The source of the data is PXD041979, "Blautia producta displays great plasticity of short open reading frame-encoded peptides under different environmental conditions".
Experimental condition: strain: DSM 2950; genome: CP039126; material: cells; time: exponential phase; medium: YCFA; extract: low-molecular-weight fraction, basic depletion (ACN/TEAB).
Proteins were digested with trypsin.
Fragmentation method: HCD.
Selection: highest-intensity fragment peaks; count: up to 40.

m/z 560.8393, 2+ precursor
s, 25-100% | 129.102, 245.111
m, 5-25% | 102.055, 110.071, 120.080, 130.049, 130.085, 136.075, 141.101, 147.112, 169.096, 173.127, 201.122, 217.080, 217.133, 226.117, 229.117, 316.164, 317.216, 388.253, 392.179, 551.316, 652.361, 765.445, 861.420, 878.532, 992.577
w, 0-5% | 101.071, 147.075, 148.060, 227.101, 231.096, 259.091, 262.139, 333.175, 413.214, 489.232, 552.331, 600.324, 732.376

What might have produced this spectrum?
KNILTYAGLK (99%)

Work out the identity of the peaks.
129.102 y1-18 | 130.085 y1-17 | 136.075 Imm-Y | 147.112 y1 | 226.117 b2-17 | 317.216 y3 | 388.253 y4 | 551.316 y5 | 652.361 y6 | 765.445 y7 | 878.532 y8 | 992.577 y9

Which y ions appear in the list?
y1, y3, y4, y5, y6, y7, y8 and y9.